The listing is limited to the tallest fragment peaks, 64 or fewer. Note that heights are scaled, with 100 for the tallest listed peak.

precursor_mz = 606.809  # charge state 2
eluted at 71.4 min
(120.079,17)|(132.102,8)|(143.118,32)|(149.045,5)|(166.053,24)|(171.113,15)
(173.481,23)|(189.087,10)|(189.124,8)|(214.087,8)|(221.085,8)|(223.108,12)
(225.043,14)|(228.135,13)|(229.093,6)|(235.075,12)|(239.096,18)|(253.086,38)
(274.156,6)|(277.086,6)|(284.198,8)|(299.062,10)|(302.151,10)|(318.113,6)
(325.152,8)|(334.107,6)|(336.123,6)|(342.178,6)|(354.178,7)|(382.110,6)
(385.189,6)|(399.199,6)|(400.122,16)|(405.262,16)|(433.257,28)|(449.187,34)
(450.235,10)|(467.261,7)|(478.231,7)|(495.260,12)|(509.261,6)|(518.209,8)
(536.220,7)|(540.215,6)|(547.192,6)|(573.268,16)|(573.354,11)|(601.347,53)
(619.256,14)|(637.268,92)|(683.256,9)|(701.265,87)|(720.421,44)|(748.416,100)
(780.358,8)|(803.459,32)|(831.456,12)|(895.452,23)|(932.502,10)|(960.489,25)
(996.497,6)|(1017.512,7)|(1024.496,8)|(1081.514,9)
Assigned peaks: 132.102 is y1 +I | 189.124 is y2 +G | 780.358 is y7 | 433.257 is b3 +RLY | 601.347 is b5 +PA | 748.416 is b6 +F | 895.452 is b7 +M(+15.99) | 1024.496 is b8 +E | 1081.514 is b9 +G | 171.113 is y2-H2O | 831.456 is b7-CH4SO | 1017.512 is b9-CH4SO | 405.262 is a3 | 573.354 is a5 | 720.421 is a6 | 996.497 is a8 | 334.107 is internal M(+15.99)EG | 120.079 is Imm-F
Top candidate: RLYPAFM(+15.99)EGI - almost certain, 99%
Formula: C56H85N13O15S
Monoisotopic mass: 1211.6009 Da
Bonds covered: 6 of 9
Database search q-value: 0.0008
Source protein: Active breakpoint cluster region-related protein (ABR, Q12979)
Precursor neutral mass: 1211.603 Da

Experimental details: The sample was taken from Homo sapiens. Experimental condition: run type: fraction series; strain: SK-N-MC expressing HLA-A*02:01; material: cells; health: Ewing sarcoma; treatment: untreated; extract: HLA class I peptides (bb7.2 immunoprecipitation); fraction: 1. Digestion: none; peptides measured without protease treatment. The data come from Orbitrap Fusion.